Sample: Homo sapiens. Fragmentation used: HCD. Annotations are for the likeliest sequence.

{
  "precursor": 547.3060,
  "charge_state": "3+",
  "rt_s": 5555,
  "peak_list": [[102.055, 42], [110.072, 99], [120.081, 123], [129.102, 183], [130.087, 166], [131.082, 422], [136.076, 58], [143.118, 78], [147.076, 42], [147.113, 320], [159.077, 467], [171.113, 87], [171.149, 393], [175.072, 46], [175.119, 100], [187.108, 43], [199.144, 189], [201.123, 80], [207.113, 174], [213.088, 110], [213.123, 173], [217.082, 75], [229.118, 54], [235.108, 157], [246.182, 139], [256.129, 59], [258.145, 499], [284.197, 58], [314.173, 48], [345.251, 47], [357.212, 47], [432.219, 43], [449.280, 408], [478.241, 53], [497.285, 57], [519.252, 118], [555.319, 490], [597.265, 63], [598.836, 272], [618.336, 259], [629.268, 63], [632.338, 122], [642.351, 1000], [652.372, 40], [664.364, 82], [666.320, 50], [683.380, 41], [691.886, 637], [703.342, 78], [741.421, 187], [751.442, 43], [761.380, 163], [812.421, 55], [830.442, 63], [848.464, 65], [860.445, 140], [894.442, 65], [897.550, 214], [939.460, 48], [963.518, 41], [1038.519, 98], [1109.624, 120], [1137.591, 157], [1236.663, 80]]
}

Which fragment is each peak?
* 102.055 = imm(E)
* 129.102 = y1-H2O
* 130.087 = y1-NH3
* 131.082 = a2
* 143.118 = internal-AV-CO
* 147.076 = internal-SS-CO
* 147.113 = y1
* 159.077 = b2
* 171.113 = internal-AV
* 171.149 = internal-VV-CO
* 175.072 = internal-SS
* 187.108 = internal-VS
* 199.144 = internal-VV
* 201.123 = internal-EV-CO
* 213.088 = internal-PD
* 229.118 = internal-EV
* 246.182 = y2
* 258.145 = b3
* 345.251 = y3
* 357.212 = b4
* 449.280 = y8²⁺
* 555.319 = y10²⁺
* 598.836 = y11²⁺
* 642.351 = y12²⁺
* 691.886 = y13²⁺
* 741.421 = y14²⁺
* 897.550 = y8
* 1109.624 = y10

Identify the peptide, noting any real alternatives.
SAVVSSPDPIRGEVVK, firm

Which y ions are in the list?
y1, y2, y3, y8, y10, y11, y12, y13 and y14.

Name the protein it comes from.
Acyl-coenzyme A synthetase ACSM3, mitochondrial (ACSM3, Q53FZ2), residues 506 to 521; number of other genes with the same peptide: 1.

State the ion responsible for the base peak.
m/z 642.351: y12²⁺, the last 12 residues (SSPDPIRGEVVK), charge 2+.

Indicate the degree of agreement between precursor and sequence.
Error +1.3 ppm vs. calculated m/z 547.3053.